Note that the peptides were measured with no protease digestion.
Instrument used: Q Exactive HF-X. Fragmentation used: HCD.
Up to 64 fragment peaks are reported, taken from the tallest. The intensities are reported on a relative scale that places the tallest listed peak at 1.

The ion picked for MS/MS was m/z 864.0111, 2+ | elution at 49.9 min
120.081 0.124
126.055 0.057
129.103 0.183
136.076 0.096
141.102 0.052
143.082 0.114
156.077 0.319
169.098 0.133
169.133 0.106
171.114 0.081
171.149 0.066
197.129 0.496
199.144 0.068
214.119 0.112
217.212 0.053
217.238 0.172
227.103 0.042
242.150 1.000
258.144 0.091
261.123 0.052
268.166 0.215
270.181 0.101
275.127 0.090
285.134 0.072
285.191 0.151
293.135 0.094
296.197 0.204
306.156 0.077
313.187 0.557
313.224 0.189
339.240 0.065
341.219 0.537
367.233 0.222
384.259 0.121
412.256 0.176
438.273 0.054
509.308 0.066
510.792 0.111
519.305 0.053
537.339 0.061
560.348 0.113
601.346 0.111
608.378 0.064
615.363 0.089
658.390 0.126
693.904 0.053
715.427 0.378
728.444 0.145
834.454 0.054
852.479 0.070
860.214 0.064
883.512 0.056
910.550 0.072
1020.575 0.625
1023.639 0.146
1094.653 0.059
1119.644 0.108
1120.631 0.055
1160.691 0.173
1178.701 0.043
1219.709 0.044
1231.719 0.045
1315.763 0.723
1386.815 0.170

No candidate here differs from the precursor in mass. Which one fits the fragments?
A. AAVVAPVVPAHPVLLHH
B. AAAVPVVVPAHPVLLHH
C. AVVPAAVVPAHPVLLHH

AAVVAPVVPAHPVLLHH, labeled A. The number of matched b and y ions is 17 for A, 13 for B and 14 for C.

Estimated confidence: high
Interpreted peaks: 141.102 [AP-28 internal]; 143.082 [b2]; 156.077 [y1]; 169.098 [AP internal]; 169.133 [PV-28 internal]; 171.114 [AV internal]; 171.149 [VV-28 internal]; 197.129 [PV internal]; 199.144 [VV internal]; 242.150 [b3]; 268.166 [VAP internal]; 270.181 [AVV internal]; 275.127 [y2-18]; 293.135 [y2]; 296.197 [PVV internal]; 306.156 [PAH internal]; 313.224 [a4]; 341.219 [b4]; 367.233 [VVAP internal]; 384.259 [a5]; 412.256 [b5]; 509.308 [b6]; 510.792 [y9(2+)]; 519.305 [y4]; 601.346 [PVVPAH internal]; 608.378 [b7]; 615.363 [PAHPVL internal]; 658.390 [y12(2+)]; 693.904 [y13(2+)]; 715.427 [y6]; 852.479 [y7]; 1020.575 [y9]; 1119.644 [y10]; 1315.763 [y12]